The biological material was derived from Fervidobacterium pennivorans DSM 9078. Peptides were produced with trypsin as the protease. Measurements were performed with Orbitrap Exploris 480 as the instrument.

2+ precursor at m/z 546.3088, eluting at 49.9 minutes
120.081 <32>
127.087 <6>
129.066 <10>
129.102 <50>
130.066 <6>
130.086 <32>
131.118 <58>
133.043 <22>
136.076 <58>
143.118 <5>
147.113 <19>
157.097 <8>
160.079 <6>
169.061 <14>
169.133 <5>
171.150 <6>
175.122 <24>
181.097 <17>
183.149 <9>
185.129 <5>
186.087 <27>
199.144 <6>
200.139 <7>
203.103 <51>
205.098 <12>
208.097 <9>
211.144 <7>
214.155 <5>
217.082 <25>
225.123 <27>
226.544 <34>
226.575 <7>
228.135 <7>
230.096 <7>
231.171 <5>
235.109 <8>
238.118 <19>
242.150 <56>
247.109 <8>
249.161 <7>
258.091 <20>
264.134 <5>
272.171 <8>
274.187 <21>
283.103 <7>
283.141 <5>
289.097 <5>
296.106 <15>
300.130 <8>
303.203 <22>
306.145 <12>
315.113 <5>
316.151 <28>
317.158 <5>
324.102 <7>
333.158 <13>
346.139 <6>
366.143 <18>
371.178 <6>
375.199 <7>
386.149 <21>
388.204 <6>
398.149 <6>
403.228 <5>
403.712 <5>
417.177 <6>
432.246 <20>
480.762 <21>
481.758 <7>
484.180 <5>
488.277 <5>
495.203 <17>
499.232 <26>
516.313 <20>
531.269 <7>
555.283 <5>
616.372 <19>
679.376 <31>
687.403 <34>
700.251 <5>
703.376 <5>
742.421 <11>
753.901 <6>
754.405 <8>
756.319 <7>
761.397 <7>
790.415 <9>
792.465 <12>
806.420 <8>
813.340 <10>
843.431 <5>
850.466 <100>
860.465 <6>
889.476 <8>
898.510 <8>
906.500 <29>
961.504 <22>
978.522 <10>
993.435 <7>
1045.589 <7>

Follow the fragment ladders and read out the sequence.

Precursor neutral mass is 1090.603 Da (m/z 546.3088, charge state 2+).

The y-ion series, read from the C-terminus, with a start of 19.018 (water plus a proton):
y1 147.113: +128.095 = K
y? 303.203: +156.090 = possibly R, or G + V
y? 432.246: +129.043 = E
y? 616.372: +184.126 = possibly A + L/I
y? 687.403: +71.031 = A
y? 850.466: +163.063 = Y
y? 978.522: +128.056 = Q
The gap from the last y ion to the whole peptide (MH+) is 113.09, which corresponds to L/I

The steps fix LQYA(184.126 Da)E(156.090 Da)K, where a mass stands for residues that they leave open. Leu and Ile weigh the same, so both are written L.

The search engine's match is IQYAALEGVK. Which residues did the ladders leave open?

AL accounts for the 184.126 gap (calc. 184.121).
GV accounts for the 156.090 gap (calc. 156.090).
Calculated mass 1090.602 Da; observed 1090.603 Da.

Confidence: near certain
Identified fragments: [(129.102, "y1-H2O"), (130.086, "y1-NH3"), (136.076, "imm Y"), (147.113, "y1"), (214.155, "a2"), (225.123, "b2-NH3"), (242.150, "b2"), (303.203, "y3"), (306.145, "internal YAA"), (432.246, "y4"), (480.762, "y9-H2O++"), (616.372, "y6"), (687.403, "y7"), (850.466, "y8"), (961.504, "y9-NH3"), (978.522, "y9")]
Looks chimeric with: GQNLYIEVR (2+), giving b2 186.087, y2 274.187, b3 300.130, y3 403.228, y4 516.313, y5 679.376, y6 792.465, y7 906.500